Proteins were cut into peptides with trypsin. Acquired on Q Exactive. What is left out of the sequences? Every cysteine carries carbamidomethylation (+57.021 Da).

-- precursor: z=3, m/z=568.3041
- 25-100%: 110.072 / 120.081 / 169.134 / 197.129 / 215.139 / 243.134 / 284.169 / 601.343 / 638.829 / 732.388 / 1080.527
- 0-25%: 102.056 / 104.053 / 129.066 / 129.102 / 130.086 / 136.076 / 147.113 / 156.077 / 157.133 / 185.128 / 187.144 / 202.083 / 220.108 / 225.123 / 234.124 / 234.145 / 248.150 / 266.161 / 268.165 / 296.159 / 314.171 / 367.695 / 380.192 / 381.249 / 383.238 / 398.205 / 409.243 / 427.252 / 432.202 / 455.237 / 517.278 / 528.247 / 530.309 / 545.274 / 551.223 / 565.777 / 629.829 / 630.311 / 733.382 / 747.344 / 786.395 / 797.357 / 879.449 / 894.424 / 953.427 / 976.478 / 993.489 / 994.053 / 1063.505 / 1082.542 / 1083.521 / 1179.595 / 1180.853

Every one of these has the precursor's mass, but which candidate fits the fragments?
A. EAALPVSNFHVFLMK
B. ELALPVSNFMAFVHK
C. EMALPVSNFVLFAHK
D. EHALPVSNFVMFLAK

ELALPVSNFMAFVHK (B). Matched b and y ion counts: 1 for A, 14 for B, 2 for C and 2 for D.

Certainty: very strong
Peak identities:
y1: 147.113
y2: 284.169
y3: 383.238
y4: 530.309
y5: 601.343
y6: 732.388
y7: 879.449
y8: 993.489
y9: 1080.527
y10: 1179.595
y11^2: 638.829
b2: 243.134
b3: 314.171
b4: 427.252
y1-18: 129.102
y1-17: 130.086
y2-18: 266.161
y8-17: 976.478
y9-17: 1063.505
y11-18^2: 629.829
y11-17^2: 630.311
b2-18: 225.123
b3-18: 296.159
b4-18: 409.243
a1: 102.056
a2: 215.139
LA-28 internal: 157.133
PV-28 internal: 169.134
LA internal: 185.128
PV internal: 197.129
SN internal: 202.083
ALPV internal: 381.249
PVSN internal: 398.205
AFVH internal: 455.237
PVSNF internal: 545.274
imm M: 104.053
imm H: 110.072
imm F: 120.081